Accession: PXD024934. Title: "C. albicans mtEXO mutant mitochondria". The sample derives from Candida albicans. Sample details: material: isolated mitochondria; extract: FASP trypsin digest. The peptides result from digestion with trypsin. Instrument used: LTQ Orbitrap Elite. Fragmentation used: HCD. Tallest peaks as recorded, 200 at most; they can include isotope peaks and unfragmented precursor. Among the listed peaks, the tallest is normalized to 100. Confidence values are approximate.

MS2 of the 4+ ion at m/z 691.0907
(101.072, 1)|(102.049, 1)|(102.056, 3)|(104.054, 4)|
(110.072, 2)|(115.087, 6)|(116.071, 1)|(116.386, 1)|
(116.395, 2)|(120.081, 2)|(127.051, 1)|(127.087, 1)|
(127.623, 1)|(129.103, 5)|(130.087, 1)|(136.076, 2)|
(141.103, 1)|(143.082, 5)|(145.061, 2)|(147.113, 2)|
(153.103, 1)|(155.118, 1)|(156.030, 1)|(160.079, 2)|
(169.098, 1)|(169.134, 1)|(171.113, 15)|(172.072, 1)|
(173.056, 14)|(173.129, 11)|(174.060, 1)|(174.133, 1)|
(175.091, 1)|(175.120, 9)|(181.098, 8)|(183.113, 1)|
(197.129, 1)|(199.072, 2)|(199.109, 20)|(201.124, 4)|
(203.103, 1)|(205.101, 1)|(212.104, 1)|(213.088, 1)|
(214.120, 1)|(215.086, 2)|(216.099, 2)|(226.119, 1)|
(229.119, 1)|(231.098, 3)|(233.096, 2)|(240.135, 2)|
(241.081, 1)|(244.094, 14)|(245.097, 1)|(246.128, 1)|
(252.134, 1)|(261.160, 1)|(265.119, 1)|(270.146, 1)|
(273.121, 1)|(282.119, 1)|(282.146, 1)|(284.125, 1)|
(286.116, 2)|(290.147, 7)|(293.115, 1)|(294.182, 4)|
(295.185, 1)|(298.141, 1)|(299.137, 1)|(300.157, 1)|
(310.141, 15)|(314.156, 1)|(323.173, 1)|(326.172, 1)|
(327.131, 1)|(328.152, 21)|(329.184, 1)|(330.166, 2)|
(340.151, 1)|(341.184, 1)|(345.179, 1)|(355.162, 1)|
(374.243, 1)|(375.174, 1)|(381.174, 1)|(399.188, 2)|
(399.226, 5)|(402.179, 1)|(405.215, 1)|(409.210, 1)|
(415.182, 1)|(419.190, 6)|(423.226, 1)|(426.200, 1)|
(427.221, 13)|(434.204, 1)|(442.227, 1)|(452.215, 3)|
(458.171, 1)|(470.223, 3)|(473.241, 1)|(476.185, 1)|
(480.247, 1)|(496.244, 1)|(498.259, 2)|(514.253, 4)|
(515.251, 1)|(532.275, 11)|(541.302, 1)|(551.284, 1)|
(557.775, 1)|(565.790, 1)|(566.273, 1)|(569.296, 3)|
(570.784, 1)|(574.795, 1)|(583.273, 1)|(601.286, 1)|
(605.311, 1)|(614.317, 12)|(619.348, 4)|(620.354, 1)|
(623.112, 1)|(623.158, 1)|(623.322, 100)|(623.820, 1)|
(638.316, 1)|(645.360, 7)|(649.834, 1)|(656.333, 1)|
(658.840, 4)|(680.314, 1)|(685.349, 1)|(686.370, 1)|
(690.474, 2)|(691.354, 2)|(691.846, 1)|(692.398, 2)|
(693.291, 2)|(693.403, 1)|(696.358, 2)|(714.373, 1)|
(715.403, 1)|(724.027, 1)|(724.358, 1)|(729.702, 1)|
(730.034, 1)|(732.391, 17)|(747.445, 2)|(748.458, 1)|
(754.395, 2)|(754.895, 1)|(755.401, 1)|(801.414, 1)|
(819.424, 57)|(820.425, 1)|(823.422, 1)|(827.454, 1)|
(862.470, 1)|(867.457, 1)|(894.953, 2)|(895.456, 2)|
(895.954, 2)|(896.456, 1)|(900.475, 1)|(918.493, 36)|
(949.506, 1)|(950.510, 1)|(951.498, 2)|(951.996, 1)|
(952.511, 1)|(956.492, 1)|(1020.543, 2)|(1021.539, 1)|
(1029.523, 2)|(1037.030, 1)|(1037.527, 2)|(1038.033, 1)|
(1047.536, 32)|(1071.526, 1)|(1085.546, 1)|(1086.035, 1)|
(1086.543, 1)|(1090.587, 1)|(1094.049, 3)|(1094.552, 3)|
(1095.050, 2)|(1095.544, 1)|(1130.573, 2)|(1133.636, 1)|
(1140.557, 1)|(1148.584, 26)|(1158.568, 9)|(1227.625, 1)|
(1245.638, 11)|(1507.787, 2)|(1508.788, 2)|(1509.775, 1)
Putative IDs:
1. DGAMTVNGNLGSHPNYLASDKPVEFK, 90%
Modified residues: none
Elemental formula: C120H185N33O40S
Error: +5.8 ppm
Bonds covered: 17 of 25
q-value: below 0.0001
From protein: Peroxisomal catalase (CAT1, O13289)
Neutral mass: 2760.334 Da
Stretches of unproven order: D1-G2, M4-T5, G8-N9, G11-H13, P14-Y16, P22-V23
Identified fragments: immonium E 102.06, immonium M 104.05, immonium H 110.07, immonium F 120.08, y1-18 129.10, y1-17 130.09, immonium Y 136.08, a2 145.06, y1 147.11, b2 173.06, b2 13C 174.06, a3 216.10, b3 244.09, b3 13C 245.10, y2 294.18, y2 13C 295.19, y3-18 405.22, y3 423.23, b5-18 458.17, b5 476.19, y5 619.35, y5 13C 620.35, y20^3 729.70, y20^3 13C 730.03, y6 747.45, y13^2 754.40, y13^2 13C 754.90, y13^2 13C2 755.40, y7 862.47, y16^2 894.95, y16^2 13C 895.46, y16^2 13C2 895.95, y16^2 13C3 896.46, y8 949.51, y8 13C 950.51, y17^2 951.50, y17^2 13C 952.00, y9 1020.54, y9 13C 1021.54, y19^2 1037.03, y19^2 13C 1037.53, y19^2 13C2 1038.03, y20-17^2 1085.55, y20^2 1094.05, y20^2 13C 1094.55, y20^2 13C2 1095.05, y20^2 13C3 1095.54, y10 1133.64, y13 1507.79, y13 13C 1508.79